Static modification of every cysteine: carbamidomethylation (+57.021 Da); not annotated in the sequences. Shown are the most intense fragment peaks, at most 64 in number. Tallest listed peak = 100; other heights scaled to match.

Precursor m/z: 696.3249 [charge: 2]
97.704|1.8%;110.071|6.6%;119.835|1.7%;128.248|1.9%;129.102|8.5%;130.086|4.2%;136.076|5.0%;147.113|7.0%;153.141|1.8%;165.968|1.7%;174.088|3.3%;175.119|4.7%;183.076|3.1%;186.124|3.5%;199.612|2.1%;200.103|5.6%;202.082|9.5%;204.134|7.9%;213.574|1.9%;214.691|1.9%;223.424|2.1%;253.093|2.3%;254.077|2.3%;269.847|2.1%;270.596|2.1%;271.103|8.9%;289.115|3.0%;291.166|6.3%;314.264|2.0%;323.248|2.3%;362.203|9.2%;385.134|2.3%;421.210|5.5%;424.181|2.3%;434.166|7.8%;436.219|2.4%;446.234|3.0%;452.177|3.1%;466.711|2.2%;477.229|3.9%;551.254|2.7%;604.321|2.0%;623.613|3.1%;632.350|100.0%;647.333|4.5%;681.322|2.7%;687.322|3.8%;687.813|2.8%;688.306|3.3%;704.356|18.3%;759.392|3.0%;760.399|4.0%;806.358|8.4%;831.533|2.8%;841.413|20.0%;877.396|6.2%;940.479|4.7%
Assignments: 147.113: y1, 204.134: y2, 291.166: y3, 362.203: y4, 477.229: y5, 647.333: y7, 704.356: y8, 841.413: y9, 421.210: y9^2, 940.479: y10, 202.082: b2, 289.115: b3, 452.177: b4, 688.306: b6, 129.102: y1-H2O, 130.086: y1-NH3, 186.124: y2-H2O, 271.103: b3-H2O, 434.166: b4-H2O, 174.088: a2, 424.181: a4, 687.322: prec-H2O^2, 687.813: prec-NH3^2, 110.071: imm H, 136.076: imm Y
Match: NSSYVHGGLDASGK
Estimated confidence: probable, 90%
Elemental formula: C58H90N18O22 | Calculated mass: 1390.6477 Da | Explained intensity: 46% | Cleavages seen: 11 of 13 | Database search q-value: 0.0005 | Precursor neutral mass: 1390.635 Da | Order taken from the database: N1-S2, G8-L9

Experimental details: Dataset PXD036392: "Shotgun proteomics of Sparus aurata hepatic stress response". Material from Sparus aurata was analysed. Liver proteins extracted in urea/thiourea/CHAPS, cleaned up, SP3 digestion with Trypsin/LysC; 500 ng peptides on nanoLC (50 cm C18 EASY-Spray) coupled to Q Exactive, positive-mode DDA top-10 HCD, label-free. Proteins were cut into peptides with trypsin. The experiment used Q Exactive as its mass spectrometer.